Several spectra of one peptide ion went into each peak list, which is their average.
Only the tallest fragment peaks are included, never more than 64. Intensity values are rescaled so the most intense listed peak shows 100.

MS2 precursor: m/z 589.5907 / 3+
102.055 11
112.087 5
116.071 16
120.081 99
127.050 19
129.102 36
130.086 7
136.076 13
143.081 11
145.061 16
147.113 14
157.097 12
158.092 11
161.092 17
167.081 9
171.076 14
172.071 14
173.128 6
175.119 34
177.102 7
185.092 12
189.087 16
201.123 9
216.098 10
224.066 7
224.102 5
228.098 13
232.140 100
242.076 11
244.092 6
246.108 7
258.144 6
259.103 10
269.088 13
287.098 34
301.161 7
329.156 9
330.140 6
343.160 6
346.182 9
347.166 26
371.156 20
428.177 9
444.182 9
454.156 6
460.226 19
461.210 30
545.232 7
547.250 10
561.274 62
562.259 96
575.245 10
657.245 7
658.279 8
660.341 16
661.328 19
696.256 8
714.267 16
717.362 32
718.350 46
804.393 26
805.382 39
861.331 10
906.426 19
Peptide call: N[Deamidated]GNPSGEGFTSGVTNN[Deamidated]GR 60% / NGN[Deamidated]PSGEGFTSGVTNN[Deamidated]GR 35%
The site of the modification is ambiguous.
Organism: Escherichia coli
Interpreted peaks for the first candidate: 232.140 -> y2 | 120.081 -> imm(F) | 562.259 -> y5 | 718.350 -> y7 | 805.382 -> y8 | 129.102 -> int GV-CO | 287.098 -> b3 | 175.119 -> y1 | 461.210 -> y4 | 347.166 -> y3 | 371.156 -> int PSGE | 906.426 -> y9 | 661.328 -> y6 | 161.092 -> int TS-CO | 714.267 -> b8 | 145.061 -> a2 | 189.087 -> int TS | 172.071 -> int GN | 171.076 -> int TS-H2O | 269.088 -> b3-H2O | 228.098 -> int TSG-H2O | 157.097 -> int GV | 185.092 -> int PS | 158.092 -> y1-NH3 | 102.055 -> imm(E) | 861.331 -> b9 | 216.098 -> int TN | 259.103 -> a3 | 547.250 -> y11-NH3^2+ | 575.245 -> int PSGEGF | 428.177 -> int PSGEG | 167.081 -> int PS-H2O | 444.182 -> y4-NH3 | 329.156 -> y3-H2O | 201.123 -> int VT | 696.256 -> b8-H2O | 657.245 -> b7 | 545.232 -> y5-NH3 | 246.108 -> int TSG | 454.156 -> b5-NH3 | 258.144 -> int GVT | 330.140 -> y3-NH3 | 244.092 -> int GEG | 173.128 -> int VT-CO | 112.087 -> imm(R-NH3)

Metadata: The sample was taken from Escherichia coli. Fragmented using HCD.